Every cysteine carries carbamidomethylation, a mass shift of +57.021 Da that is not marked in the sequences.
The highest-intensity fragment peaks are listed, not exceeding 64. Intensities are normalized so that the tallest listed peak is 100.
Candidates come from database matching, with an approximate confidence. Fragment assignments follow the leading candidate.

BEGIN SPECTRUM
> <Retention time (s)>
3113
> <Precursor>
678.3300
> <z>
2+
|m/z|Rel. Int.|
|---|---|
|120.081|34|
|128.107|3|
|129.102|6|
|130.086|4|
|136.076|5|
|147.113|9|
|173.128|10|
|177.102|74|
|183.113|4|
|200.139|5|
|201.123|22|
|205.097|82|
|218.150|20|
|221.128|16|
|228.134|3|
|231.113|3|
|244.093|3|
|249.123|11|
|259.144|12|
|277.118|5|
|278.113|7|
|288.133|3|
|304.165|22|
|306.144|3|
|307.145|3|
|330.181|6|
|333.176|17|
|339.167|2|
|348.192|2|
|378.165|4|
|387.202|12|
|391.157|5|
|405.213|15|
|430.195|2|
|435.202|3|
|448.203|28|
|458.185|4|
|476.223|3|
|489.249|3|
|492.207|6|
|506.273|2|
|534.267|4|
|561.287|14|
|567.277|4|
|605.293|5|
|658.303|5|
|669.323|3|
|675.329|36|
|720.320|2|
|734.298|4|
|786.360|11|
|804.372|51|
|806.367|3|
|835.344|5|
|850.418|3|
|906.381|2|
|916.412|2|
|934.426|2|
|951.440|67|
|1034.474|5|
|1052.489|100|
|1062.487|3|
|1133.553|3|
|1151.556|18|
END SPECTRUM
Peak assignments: y(1) +K 147.113, y(2) +A 218.150, y(3) +D 333.176, y(4) +D 448.203, y(5) +I 561.287, y(6) +N 675.329, y(7) +E 804.372, y(8) +F 951.440, y(8)++ 476.223, y(9) +T 1052.489, y(10) +V 1151.556, b(2) +GF 205.097, b(3) +V 304.165, b(4) +T 405.213, y(1)-H2O 129.102, y(1)-NH3 130.086, y(2)-H2O 200.139, y(2)-NH3 201.123, y(4)-H2O 430.195, y(6)-NH3 658.303, y(7)-H2O 786.360, y(9)-H2O 1034.474, y(10)-H2O 1133.553, y(10)-H2O++ 567.277, b(4)-H2O 387.202, b(5)-H2O 534.267, a(2) 177.102, precursor-H2O++ 669.323, internal-TF-CO 221.128, internal-NI 228.134, internal-TF-H2O 231.113, internal-EN 244.093, internal-TF 249.123, internal-FE 277.118, internal-FVT-H2O 330.181, internal-FVT 348.192, internal-TFE 378.165, internal-NIDD 458.185, internal-TFEN 492.207, imm(F) 120.081
Putative peptide: GFVTFENIDDAK
Confidence in the match: high
Could also be: n/a
Formula: C61H90N14O21
Intensity explained: 88%
Bonds covered: 10 of 11
Source protein: Cold-inducible RNA-binding protein (CIRBP, Q14011)
Taxon: Homo sapiens
Precursor neutral mass: 1354.645 Da
Stretches of unproven order: G1-F2

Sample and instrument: Sample organism: Homo sapiens. The technique used to fragment the peptides was HCD.